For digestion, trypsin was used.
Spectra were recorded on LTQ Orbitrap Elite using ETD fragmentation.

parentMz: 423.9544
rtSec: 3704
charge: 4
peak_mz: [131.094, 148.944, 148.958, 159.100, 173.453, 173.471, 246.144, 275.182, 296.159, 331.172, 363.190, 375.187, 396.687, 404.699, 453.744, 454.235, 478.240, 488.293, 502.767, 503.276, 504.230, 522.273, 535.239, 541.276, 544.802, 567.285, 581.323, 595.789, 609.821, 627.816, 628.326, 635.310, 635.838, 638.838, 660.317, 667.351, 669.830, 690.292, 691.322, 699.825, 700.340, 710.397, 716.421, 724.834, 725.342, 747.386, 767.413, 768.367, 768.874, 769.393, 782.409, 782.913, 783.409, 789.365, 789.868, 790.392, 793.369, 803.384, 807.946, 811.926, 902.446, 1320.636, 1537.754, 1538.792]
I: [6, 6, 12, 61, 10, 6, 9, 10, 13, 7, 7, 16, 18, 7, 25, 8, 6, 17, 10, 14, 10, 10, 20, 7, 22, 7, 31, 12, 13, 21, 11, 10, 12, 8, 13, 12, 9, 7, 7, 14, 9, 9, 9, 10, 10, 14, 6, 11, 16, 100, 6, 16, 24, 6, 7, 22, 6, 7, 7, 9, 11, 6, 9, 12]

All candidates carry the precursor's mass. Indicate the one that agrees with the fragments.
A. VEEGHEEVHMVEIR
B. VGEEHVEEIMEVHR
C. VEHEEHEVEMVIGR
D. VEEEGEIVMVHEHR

D, i.e. VEEEGEIVMVHEHR. Matches among the c and z ions: 7 for A, 5 for B, 5 for C and 19 for D.

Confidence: 99%
Identified fragments: z1 = 159.100, z2 = 296.159, z5^2 = 331.172, z6^2 = 396.687, z8^2 = 502.767, z9^2 = 567.285, z10^2 = 595.789, z11^2 = 660.317, z12^2 = 724.834, z13^2 = 789.365, c2 = 246.144, c3 = 375.187, c4 = 504.230, c6 = 690.292, c7 = 803.384, c8 = 902.446, c11^2 = 635.310, c12^2 = 699.825, c13^2 = 768.367, z11+H = 1320.636, z12^2 M+1 = 725.342, c13^2 M+1 = 768.874, z13^2 M+1 = 789.868